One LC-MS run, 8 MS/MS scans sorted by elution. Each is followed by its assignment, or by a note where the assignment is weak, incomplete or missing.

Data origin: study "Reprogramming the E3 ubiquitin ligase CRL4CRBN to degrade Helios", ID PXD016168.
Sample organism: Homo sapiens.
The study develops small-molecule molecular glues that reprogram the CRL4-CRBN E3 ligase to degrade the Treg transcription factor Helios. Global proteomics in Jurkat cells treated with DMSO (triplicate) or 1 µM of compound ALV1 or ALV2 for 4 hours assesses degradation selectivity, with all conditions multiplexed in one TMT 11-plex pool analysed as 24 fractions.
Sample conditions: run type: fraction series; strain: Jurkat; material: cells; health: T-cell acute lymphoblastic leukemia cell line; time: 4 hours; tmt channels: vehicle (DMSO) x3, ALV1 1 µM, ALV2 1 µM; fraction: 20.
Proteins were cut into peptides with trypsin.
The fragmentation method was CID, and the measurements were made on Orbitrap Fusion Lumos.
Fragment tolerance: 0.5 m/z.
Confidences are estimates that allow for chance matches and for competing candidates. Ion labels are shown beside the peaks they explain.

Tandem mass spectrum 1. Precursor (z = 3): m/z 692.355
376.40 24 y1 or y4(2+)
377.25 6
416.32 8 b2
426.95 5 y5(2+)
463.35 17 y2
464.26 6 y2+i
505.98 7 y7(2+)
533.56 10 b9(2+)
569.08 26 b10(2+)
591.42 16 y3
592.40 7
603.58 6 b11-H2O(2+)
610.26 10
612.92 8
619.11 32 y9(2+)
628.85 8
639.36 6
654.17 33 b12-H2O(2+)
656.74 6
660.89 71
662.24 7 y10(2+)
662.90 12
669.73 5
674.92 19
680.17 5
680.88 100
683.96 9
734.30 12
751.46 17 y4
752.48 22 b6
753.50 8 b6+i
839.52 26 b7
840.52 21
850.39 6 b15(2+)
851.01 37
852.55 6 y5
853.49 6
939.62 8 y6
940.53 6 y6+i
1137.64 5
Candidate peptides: {"[TMT6plex]-GEPPAASPEASTC[Carbamidomethyl]QSK[TMT6plex]": "very strong, 99%"}
Modified residues: a TMT 6/10/11-plex tag on the N-terminus, carbamidomethylation on C13 and a TMT 6/10/11-plex tag on K16
Calculated monoisotopic mass: 2074.0407 Da

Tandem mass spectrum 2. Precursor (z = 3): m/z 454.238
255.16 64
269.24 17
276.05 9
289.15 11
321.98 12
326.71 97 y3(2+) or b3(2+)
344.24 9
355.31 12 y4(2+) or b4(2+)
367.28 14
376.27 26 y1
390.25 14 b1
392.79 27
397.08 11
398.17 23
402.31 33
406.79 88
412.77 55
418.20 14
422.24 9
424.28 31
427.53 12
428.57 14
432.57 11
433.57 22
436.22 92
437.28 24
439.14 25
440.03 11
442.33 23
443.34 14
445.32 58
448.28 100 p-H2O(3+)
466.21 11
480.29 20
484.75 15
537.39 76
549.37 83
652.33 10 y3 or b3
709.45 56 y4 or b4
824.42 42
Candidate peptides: {"[TMT6plex]-C[Carbamidomethyl]DFGEFK[TMT6plex]": "moderate, 70%", "[TMT6plex]-STMC[Carbamidomethyl]FEK[TMT6plex]": "very weak, 5%"}
Another sequence also explains some of the peaks.

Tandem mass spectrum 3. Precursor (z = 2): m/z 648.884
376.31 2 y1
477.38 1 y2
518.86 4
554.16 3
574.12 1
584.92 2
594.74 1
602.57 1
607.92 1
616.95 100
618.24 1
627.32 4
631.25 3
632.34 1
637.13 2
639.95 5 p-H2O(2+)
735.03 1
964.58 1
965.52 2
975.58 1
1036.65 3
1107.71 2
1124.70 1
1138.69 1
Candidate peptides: {"[TMT6plex]-ASTLAM[Oxidation]TK[TMT6plex]": "strong, 90%"}
Modified residues: a TMT 6/10/11-plex tag on the N-terminus, oxidation on M6 and a TMT 6/10/11-plex tag on K8
Calculated monoisotopic mass: 1295.7525 Da

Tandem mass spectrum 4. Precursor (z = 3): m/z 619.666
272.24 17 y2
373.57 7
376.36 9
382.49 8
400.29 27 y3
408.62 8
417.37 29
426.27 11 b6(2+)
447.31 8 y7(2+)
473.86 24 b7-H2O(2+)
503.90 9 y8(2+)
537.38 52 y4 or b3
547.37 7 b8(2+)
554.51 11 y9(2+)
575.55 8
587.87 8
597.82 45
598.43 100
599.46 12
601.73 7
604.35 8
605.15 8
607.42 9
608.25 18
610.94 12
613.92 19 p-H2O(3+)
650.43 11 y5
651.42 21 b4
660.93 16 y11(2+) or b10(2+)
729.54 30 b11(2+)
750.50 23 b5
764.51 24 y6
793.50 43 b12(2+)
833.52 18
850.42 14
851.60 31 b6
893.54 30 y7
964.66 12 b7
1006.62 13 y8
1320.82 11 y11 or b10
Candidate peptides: {"[TMT6plex]-YSGNVTIENIHQPR": "very strong, 99%"}
Modified residues: a TMT 6/10/11-plex tag on the N-terminus
Calculated monoisotopic mass: 1855.9743 Da

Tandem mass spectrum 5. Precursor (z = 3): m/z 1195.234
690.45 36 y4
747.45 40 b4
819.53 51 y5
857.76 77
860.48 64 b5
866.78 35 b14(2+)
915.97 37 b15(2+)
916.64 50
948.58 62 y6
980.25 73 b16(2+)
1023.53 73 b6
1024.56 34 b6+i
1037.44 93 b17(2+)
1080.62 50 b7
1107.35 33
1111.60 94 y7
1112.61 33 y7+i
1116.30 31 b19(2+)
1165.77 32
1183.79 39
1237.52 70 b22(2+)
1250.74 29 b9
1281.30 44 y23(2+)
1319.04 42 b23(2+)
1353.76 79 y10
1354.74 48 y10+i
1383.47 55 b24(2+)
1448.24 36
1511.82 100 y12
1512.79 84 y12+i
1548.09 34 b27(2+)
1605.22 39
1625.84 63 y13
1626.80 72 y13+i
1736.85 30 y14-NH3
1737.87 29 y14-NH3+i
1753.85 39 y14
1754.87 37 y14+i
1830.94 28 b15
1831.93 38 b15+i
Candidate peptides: {"[TMT6plex]-YC[Carbamidomethyl]GHLYGLGSGSSYVQNGTGNAYEEEANK[TMT6plex]": "very strong, 99%"}
Modified residues: a TMT 6/10/11-plex tag on the N-terminus, carbamidomethylation on C2 and a TMT 6/10/11-plex tag on K29
Calculated monoisotopic mass: 3582.6727 Da

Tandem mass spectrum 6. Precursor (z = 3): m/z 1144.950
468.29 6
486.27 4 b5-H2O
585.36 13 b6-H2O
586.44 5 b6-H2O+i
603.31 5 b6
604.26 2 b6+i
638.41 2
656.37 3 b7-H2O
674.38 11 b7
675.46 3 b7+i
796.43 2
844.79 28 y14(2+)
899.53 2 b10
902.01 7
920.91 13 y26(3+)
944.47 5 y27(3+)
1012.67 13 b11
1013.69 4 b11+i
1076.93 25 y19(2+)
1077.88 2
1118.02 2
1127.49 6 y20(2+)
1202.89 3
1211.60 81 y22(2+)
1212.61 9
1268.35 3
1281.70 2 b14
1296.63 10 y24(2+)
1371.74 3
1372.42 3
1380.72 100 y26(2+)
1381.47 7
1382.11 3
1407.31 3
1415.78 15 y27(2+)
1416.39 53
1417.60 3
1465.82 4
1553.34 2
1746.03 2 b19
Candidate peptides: {"[Acetyl]-STATTVAPAGIPATPGPVNPPPPEVSNPSK[TMT6plex]PGR": "strong, 90%"}
Modified residues: acetylation on the N-terminus and a TMT 6/10/11-plex tag on K30
Calculated monoisotopic mass: 3431.8252 Da

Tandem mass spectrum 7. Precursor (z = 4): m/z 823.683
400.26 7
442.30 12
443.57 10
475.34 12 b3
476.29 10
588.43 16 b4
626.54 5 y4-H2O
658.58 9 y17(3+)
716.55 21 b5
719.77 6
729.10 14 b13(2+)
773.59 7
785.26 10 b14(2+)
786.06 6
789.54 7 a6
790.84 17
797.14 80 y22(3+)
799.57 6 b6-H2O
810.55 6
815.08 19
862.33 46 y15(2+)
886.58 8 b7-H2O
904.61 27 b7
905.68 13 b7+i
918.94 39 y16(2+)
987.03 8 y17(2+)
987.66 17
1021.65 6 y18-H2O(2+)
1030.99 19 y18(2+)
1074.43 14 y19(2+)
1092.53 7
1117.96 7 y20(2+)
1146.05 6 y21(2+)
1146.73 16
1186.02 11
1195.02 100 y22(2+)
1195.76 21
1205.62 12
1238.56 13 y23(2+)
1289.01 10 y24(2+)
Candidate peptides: {"[TMT6plex]-ASSLQTSPGSSSHLSPRPPLGSSLSPWWR": "strong, 90%"}
Modified residues: a TMT 6/10/11-plex tag on the N-terminus
Calculated monoisotopic mass: 3290.6999 Da

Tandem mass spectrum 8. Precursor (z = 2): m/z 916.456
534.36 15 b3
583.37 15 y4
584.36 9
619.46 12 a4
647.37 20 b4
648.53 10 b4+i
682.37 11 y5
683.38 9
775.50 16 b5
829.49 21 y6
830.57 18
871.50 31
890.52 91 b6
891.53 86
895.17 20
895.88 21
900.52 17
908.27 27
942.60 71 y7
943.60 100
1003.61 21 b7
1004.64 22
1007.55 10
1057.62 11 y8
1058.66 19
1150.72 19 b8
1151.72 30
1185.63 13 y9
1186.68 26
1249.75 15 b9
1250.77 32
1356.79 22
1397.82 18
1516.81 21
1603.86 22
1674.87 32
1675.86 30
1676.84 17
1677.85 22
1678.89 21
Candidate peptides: {"[TMT6plex]-SC[Carbamidomethyl]GIQDIFVFC[Carbamidomethyl]TR": "very strong, 99%"}
Modified residues: a TMT 6/10/11-plex tag on the N-terminus, carbamidomethylation on C2 and carbamidomethylation on C11
Calculated monoisotopic mass: 1830.8960 Da